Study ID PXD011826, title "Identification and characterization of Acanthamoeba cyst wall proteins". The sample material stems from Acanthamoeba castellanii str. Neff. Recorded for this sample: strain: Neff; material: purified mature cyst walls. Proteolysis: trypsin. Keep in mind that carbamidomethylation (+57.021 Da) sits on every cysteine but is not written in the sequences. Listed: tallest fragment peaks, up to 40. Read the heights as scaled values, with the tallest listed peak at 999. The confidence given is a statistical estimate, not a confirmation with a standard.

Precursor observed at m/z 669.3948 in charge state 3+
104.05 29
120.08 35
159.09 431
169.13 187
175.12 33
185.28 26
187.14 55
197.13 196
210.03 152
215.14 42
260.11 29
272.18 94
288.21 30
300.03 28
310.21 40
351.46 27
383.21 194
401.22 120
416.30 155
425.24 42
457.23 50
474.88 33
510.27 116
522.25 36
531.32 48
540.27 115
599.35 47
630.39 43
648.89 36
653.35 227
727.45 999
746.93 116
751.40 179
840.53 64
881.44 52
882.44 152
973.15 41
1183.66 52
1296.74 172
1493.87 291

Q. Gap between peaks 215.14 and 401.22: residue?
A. The gap is 186.08, which matches tryptophan (W), residue mass 186.08.

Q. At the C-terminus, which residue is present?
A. Lysine, symbol K.

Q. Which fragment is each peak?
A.
416.30  y3
531.32  y4
630.39  y5
727.45  y6
840.53  y7
1183.66  y10
1296.74  y11
648.89  y11 2+
746.93  y13 2+
215.14  b2
401.22  b3
197.13  b2-H2O
383.21  b3-H2O
187.14  a2
310.21  int. LPV
425.24  int. PVID
540.27  int. PVIDD
653.35  int. PVIDDL
159.09  imm(W)

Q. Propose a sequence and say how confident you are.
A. LTWLPVIDDLIPVDLRK (very high)

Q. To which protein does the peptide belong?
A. glutamate--tRNA ligase (ACA1_132360, L8GWR8), residues 630 to 646.